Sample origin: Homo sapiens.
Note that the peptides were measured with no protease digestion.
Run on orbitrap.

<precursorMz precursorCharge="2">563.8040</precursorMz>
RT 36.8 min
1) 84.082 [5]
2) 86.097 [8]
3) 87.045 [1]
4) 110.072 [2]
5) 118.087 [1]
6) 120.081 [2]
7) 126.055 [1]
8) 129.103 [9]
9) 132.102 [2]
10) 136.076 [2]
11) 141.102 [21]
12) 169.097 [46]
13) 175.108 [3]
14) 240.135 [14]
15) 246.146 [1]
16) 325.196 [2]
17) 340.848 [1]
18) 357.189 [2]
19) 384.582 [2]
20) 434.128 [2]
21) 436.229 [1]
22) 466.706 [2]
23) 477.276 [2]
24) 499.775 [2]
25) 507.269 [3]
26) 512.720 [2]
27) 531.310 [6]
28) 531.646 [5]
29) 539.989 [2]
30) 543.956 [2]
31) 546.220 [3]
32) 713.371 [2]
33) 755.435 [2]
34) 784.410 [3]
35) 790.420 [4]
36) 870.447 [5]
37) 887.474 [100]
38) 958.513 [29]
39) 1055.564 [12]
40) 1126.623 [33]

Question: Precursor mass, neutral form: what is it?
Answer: Multiplying (m/z − 1.00728) by 2 gives a neutral mass of 1125.593 Da.

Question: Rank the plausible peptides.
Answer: APAPARPYQGV
Assignment confidence: confident, 99%

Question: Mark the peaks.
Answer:
887.474  y8
169.097  b2
958.513  y9
141.102  a2
240.135  b3
1055.564  y10
870.447  y8-NH3
790.420  y7
175.108  y2
136.076  Y immonium
713.371  int PARPYQ
325.196  int PAR
118.087  y1

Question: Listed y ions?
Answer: y1, y2, y7, y8, y9 and y10.

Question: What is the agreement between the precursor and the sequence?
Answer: m/z calculated: 563.8038. Resulting error: +0.3 ppm.

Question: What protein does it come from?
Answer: POU domain class 2-associating factor 1 (POU2AF1, Q16633), residues 12 to 22.